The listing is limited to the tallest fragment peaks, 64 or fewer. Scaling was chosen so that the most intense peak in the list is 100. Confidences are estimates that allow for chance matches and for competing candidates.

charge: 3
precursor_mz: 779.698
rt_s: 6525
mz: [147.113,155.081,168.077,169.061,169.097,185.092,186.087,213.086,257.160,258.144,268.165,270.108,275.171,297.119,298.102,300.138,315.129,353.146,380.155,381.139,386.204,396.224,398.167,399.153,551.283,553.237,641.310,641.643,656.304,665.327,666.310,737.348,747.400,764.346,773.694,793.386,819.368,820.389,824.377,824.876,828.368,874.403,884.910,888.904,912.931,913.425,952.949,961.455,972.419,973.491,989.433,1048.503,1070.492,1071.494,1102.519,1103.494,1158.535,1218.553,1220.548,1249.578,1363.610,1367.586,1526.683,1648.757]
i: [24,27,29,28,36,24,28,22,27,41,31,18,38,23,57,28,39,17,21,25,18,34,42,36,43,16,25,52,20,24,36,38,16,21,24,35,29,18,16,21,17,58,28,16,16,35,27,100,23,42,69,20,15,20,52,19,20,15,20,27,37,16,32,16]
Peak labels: y1 +K 147.113 | y2 +Q 275.171 | y4 +FE 551.283 | y5 +D 666.310 | y6 +A 737.348 | y7 +H 874.403 | y8 +D 989.433 | y9 +I 1102.519 | y10 +F 1249.578 | y11 +N 1363.610 | y12 +Y 1526.683 | y15²⁺ +GLQ 912.931 | y16²⁺ +P 961.455 | b2 +QG 186.087 | b3 +E 315.129 | y2-H2O 257.160 | y2-NH3 258.144 | y3-H2O 386.204 | y13-NH3²⁺ 819.368 | y16-NH3²⁺ 952.949 | b2-H2O 168.077 | b2-NH3 169.061 | b3-H2O 297.119 | b3-NH3 298.102 | b4-H2O 398.167 | b4-NH3 399.153 | b7-H2O 665.327 | b8-H2O 793.386 | b10-H2O 1070.492 | b11-NH3 1218.553 | b16-H2O²⁺ 884.910 | prec-H2O³⁺ 773.694 | internal PG 155.081 | internal PGL 268.165 | internal PGLQ 396.224 | internal QYNF 553.237 | b10-H2O+i 1071.494
Proposed peptide: QGETPGLQYNFIDHADFEQK - 99%
Mods: none; Explained intensity: 67%; Cleavages seen: 15 of 19; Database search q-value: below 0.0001; Protein: Guanylate kinase (gmk, P60549); Location: 43-62; Taxon: Bdellovibrio bacteriovorus

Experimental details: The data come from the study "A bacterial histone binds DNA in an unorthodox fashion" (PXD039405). Sample details: organism: Bdellovibrio bacteriovorus; material: cells; extract: whole cell extract; method: Q Exactive, HCD, 120 min gradient. Protein digestion was performed with trypsin. The data were collected using HCD fragmentation.